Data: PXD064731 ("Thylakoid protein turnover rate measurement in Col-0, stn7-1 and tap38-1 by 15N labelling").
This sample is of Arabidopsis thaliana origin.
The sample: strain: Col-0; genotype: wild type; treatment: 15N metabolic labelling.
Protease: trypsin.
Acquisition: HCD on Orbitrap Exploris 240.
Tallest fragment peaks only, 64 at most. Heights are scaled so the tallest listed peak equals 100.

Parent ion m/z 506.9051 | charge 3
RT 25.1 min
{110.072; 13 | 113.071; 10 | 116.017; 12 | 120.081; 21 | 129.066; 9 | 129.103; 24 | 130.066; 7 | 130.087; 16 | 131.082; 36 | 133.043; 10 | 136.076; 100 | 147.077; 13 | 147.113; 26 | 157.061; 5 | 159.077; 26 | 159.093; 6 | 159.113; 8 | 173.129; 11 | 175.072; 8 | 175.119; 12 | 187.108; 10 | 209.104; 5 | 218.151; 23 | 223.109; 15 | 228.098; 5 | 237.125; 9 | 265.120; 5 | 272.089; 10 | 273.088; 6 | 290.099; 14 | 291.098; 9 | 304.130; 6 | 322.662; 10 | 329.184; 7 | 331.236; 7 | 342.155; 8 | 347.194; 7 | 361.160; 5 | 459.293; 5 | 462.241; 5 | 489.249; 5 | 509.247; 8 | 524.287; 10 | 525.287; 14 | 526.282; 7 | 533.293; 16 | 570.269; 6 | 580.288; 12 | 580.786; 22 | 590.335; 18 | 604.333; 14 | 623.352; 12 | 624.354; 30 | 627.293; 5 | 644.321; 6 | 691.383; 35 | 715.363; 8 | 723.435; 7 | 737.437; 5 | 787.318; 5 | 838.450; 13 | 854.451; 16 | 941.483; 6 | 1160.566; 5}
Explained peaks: 110.072 [Imm-H], 120.081 [Imm-F], 129.103 [y_1-H2O], 130.087 [y_1-NH3], 133.043 [Imm-C(cam)], 147.113 [y_1], 218.151 [y_2], 329.184 [y_3-H2O], 342.155 [b_3], 347.194 [y_3], 533.293 [y_5], 570.269 [b_5], 604.333 [y_6], 627.293 [b_6], 715.363 [y_7-NH3], 787.318 [b_7]
Top candidate: GFHIDGC(+57.02)QASVEAK (99%)
Mods: carbamidomethylation on C7
Elemental formula: C64H99N19O22S
Monoisotopic mass: 1517.6933 Da
Precursor mass error: +0.1 ppm
Explained intensity: 25%
Bond coverage: 9 of 13
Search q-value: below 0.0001
Neutral mass: 1517.693 Da
Order not fixed by the main ion series: G1-H3, I4-D5, S10-V11